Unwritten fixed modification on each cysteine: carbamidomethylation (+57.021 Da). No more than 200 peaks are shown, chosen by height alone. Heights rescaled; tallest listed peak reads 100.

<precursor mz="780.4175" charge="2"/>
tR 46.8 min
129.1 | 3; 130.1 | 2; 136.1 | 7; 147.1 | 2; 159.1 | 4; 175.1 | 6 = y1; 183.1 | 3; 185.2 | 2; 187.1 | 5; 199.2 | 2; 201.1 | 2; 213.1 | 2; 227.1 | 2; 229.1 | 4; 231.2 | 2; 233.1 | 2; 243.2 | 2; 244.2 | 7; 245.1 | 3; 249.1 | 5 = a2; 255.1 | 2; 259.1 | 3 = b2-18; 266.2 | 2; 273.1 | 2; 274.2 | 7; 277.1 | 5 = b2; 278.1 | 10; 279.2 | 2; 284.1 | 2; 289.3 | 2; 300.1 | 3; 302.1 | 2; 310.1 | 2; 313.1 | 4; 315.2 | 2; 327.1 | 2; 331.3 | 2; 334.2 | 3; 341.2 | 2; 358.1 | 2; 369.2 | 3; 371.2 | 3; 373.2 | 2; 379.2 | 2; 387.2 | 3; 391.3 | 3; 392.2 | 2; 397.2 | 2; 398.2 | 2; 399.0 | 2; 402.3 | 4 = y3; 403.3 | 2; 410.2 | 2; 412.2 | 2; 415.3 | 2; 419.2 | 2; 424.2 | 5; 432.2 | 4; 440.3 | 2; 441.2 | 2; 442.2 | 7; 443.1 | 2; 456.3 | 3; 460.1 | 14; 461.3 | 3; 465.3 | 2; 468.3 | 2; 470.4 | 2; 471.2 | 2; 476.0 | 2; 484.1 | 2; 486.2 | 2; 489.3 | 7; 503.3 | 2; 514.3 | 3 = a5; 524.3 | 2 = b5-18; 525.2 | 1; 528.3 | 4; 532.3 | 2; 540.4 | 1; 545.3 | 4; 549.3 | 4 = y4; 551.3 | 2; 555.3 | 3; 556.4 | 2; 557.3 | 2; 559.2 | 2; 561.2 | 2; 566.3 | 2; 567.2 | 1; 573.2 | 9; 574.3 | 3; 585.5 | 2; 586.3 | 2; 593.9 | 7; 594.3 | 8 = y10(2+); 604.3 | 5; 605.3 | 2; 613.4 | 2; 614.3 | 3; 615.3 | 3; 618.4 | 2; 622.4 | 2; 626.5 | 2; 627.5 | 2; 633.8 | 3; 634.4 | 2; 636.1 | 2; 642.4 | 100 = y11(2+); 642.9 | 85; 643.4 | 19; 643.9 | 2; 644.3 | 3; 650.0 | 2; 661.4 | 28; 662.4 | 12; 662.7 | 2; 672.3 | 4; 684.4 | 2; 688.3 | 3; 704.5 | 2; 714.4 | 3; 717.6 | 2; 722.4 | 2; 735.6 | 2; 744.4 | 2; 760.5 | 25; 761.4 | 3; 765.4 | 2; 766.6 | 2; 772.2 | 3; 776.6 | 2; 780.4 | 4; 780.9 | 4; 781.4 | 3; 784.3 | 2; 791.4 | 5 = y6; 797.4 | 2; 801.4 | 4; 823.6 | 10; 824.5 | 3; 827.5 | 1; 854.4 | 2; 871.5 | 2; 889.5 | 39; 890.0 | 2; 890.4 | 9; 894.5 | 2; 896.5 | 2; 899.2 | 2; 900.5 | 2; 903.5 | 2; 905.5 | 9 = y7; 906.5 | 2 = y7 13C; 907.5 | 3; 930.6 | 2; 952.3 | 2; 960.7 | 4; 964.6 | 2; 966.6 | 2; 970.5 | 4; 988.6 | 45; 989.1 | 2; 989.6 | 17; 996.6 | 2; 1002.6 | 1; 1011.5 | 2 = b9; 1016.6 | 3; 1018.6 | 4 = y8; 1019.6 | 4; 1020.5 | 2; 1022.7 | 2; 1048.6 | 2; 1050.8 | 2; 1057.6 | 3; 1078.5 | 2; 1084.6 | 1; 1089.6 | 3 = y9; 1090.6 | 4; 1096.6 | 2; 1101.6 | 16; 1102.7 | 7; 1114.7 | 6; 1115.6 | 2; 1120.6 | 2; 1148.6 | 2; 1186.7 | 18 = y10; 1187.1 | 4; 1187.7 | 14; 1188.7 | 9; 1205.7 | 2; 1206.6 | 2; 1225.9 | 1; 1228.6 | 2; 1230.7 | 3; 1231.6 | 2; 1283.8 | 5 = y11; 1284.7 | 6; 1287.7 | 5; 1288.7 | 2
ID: EFPPALNEIFINR
Estimated probability: 0.99
Precursor mass error: +3.9 ppm | Explained intensity: 19% | Bonds covered: 9 of 12 | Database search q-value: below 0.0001 | Protein match: NAD kinase (nadK, A9A5D7) | Protein's organism: Nitrosopumilus maritimus | Observed mass: 1558.820 Da | Order not fixed by the main ion series: E1-F2, E8-I9, I11-N12

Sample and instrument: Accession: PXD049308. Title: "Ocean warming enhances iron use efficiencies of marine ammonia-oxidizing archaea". Taxonomy: Nitrosopumilus maritimus SCM1. Experimental condition: strain: SCM1; material: whole cells; medium: trace metal clean medium with 1 mM ammonia. The peptides result from digestion with trypsin. The mass spectrometer was Orbitrap Fusion. MS2 resolution: low (0.5 m/z tolerance).